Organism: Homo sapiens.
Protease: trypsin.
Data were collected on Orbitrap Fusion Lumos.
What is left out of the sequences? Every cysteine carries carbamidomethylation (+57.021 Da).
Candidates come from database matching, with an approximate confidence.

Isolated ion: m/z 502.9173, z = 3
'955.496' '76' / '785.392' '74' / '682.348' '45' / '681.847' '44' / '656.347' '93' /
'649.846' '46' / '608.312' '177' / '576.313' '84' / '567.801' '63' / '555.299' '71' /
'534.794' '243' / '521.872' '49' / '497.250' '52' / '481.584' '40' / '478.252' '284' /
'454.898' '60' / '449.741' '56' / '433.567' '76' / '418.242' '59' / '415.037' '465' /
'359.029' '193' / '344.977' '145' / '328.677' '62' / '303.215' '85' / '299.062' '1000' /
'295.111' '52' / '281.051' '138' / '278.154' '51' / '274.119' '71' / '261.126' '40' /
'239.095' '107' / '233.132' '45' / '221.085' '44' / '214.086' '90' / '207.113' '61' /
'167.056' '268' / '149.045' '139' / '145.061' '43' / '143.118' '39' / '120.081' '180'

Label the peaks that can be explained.
imm. F 120.081; b2 145.061; b3-H2O 274.119; y4++ 278.154; y2 303.215; y5++ 328.677; y3 418.242; y7++ 449.741; y11+++ 454.898; y8++ 478.252; prec-CH4SO+++ 481.584; y9++ 534.794; y4 555.299; y10-CH4SO++ 576.313; y10++ 608.312; y11-CH4SO++ 649.846; y5 656.347; y11++ 681.847; y11++ isotope 682.348; y6 785.392; y8 955.496

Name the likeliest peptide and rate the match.
- GSFM(ox)LGLETHDRK - 99%